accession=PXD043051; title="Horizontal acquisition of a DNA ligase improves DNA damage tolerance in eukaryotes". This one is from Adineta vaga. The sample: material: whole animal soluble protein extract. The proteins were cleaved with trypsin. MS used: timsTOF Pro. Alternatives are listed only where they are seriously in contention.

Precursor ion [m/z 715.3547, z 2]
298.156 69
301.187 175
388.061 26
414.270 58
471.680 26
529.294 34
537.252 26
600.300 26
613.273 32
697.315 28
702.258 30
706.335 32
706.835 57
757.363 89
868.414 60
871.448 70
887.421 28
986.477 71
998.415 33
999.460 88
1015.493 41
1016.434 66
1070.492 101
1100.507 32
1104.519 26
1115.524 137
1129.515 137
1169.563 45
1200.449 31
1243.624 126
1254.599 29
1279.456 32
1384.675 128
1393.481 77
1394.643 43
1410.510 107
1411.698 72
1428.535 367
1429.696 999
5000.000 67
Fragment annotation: 301.187 is y3, 414.270 is y4, 529.294 is y5, 871.448 is y8, 986.477 is y9, 1115.524 is y10, 1243.624 is y11, 1016.434 is b8, 1129.515 is b9, 298.156 is b2-NH3, 998.415 is b8-H2O, 706.335 is precursor-H2O^2+, 706.835 is precursor-NH3^2+, 1429.696 is precursor
Putative IDs:
* WKEDLNDDIPGK | 50%
* WKEDINDDIPGK | 50%
Leucine and isoleucine cannot be told apart here.
Measured neutral mass: 1428.695 Da